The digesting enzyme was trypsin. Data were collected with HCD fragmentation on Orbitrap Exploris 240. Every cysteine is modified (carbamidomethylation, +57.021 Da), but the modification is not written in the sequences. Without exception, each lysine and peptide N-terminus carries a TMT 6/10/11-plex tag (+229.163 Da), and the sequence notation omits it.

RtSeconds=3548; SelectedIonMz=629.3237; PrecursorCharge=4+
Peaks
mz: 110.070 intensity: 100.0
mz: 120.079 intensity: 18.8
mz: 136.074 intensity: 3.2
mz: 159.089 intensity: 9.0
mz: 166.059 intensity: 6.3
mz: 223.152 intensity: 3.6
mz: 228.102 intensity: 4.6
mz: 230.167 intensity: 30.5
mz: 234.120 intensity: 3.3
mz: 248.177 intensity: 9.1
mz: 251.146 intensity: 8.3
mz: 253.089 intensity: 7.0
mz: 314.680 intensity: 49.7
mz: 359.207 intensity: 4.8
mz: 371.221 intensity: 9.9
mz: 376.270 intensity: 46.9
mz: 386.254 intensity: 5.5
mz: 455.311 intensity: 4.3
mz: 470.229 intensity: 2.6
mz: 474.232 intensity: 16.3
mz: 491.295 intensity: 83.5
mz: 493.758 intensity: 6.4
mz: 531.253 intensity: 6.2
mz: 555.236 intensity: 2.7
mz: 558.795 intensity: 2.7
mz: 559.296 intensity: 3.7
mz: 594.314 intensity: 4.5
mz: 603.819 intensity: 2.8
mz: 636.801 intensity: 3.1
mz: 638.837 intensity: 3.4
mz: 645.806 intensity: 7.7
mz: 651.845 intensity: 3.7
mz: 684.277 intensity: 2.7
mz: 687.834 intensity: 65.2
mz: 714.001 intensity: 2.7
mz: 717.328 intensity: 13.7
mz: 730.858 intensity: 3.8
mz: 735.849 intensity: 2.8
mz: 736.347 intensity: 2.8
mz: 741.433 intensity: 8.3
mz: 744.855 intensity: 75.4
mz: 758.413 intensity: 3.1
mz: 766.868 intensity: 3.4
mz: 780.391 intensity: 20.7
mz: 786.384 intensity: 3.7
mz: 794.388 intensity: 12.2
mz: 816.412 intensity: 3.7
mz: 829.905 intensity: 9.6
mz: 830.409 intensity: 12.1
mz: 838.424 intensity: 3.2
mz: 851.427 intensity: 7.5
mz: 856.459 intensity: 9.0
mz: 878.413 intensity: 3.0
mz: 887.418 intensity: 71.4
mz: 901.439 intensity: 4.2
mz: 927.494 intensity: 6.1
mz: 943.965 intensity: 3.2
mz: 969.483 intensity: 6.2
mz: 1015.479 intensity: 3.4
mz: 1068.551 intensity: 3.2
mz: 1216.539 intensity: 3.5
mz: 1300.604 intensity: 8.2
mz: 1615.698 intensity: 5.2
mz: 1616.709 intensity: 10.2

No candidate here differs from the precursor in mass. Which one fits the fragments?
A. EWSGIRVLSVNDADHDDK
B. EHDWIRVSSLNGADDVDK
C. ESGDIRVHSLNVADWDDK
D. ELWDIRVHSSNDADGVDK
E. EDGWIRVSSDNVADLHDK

Choose E, EDGWIRVSSDNVADLHDK.

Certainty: confident
Assigned peaks:
- y1, 376.270
- y2, 491.295
- y3++, 314.680
- y4, 741.433
- y4++, 371.221
- y5, 856.459
- y6, 927.494
- b1, 359.207
- b2, 474.232
- b3, 531.253
- b4, 717.328
- b5, 830.409
- b6++, 493.758
- b10++, 687.834
- b11++, 744.855
- b12++, 794.388
- b13++, 829.905
- b14++, 887.418
- b15++, 943.965
- b6-NH3, 969.483
- b7-NH3, 1068.551
- b11-H2O++, 735.849
- b11-NH3++, 736.347
- b14-H2O++, 878.413
- int LH-CO, 223.152
- int LH, 251.146
- int HD, 253.089
- immonium H, 110.070
- immonium W, 159.089
- whole tag, 230.167